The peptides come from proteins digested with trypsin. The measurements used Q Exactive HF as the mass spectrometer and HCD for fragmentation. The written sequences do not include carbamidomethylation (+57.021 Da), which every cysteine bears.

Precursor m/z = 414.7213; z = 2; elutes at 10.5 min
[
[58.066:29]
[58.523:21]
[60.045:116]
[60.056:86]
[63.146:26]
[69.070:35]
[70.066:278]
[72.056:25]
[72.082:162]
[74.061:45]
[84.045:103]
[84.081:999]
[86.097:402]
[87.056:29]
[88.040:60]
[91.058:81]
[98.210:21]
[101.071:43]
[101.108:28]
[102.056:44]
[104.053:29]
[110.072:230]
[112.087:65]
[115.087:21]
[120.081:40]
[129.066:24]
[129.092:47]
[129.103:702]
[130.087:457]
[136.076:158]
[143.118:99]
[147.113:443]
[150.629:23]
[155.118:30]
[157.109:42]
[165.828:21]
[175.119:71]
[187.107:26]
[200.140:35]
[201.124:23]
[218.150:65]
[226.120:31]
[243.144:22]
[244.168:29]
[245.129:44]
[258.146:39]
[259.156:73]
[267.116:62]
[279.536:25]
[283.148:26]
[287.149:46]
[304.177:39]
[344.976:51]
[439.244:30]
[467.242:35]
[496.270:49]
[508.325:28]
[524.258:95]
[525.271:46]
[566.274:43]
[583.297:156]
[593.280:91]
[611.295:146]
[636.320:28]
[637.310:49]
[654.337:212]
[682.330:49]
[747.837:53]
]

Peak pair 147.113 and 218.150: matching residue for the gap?
Gap 71.037: alanine (A), residue mass 71.037.

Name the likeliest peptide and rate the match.
RFYGSAK (confidence 0.99)

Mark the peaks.
147.113 y1
218.150 y2
525.271 y5
304.177 b2
467.242 b3
524.258 b4
611.295 b5
682.330 b6
129.103 y1-H2O
130.087 y1-NH3
200.140 y2-H2O
201.124 y2-NH3
287.149 b2-NH3
593.280 b5-H2O
439.244 a3
496.270 a4
583.297 a5
654.337 a6
60.045 Imm-S
84.081 Imm-K-NH3
101.108 Imm-K
112.087 Imm-R-NH3
120.081 Imm-F
136.076 Imm-Y